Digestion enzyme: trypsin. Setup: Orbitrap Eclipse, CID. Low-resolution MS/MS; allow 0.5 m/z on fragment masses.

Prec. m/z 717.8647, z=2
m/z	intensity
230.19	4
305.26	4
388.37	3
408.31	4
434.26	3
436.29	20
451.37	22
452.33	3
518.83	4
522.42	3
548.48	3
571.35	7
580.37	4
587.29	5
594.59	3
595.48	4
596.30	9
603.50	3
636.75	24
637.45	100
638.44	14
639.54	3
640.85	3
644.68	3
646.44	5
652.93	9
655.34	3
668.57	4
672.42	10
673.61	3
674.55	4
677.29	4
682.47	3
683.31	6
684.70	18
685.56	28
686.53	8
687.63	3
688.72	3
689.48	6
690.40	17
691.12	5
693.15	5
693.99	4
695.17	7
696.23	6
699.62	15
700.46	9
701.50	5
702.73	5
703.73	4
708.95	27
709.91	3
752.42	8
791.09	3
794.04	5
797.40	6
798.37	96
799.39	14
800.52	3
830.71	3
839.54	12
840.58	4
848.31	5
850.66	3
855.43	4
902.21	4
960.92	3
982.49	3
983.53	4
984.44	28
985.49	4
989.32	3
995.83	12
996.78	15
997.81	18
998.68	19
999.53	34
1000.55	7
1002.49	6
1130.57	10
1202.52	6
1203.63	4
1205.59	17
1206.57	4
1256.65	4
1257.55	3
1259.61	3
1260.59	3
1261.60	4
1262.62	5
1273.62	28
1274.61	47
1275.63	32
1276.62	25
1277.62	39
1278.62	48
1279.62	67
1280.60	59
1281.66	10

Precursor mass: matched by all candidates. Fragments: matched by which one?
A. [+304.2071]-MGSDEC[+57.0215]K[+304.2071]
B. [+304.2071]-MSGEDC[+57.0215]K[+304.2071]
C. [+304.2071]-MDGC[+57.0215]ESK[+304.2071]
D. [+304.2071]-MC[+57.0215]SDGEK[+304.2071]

Option D. Series b and y, matched ions: 7 for A, 7 for B, 4 for C and 12 for D.

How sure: 0.99
Fragment ions:
408.31 → a1
436.29 → b1
451.37 → y1
452.33 → y1 13C
580.37 → y2
596.30 → b2
637.45 → y3
638.44 → y3 13C
655.34 → a3
683.31 → b3
708.95 → precursor-H2O²⁺
752.42 → y4
798.37 → b4
799.39 → b4 13C
839.54 → y5
840.58 → y5 13C
855.43 → b5
982.49 → y6-NH3
984.44 → b6
985.49 → b6 13C
999.53 → y6
1000.55 → y6 13C